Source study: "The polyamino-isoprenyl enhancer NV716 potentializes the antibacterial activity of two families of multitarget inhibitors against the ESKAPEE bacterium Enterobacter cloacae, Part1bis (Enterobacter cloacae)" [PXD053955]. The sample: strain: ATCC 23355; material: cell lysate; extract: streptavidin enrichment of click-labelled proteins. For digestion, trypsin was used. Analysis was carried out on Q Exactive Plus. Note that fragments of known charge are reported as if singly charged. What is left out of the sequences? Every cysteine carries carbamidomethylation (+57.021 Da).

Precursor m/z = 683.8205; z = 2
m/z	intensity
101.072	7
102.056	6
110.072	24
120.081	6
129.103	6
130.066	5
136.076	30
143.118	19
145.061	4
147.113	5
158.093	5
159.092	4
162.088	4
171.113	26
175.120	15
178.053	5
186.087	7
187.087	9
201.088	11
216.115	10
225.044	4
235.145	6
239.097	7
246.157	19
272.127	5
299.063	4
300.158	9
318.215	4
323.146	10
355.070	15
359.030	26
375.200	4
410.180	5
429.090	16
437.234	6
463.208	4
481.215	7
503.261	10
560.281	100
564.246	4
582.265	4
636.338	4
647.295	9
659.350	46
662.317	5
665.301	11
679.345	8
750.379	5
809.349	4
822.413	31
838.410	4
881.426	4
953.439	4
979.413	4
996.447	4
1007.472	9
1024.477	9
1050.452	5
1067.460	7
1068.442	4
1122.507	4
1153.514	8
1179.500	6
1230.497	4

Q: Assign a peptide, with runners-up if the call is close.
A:
1) VAEADMATMEK[Carbamyl]K, probability 90%

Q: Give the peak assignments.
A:
560.281,y4-H2O+
171.113,b2+
143.118,a2+
300.158,b3+
679.345,y5+
102.056,immonium E
1179.500,y10-NH3+
129.103,y1-H2O+
272.127,internal AEA
750.379,y6+
662.317,y5-NH3+
147.113,y1+
1050.452,y9-NH3+
979.413,y8-NH3+
881.426,y7+
996.447,y8+
318.215,y2+

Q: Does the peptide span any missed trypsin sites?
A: No site was missed.

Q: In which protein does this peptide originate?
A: Leucine--tRNA ligase (leuS, A0AB37VEQ7), residues 298 to 309 (other genes whose proteins hold it: 1).

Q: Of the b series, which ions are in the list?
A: b2 and b3.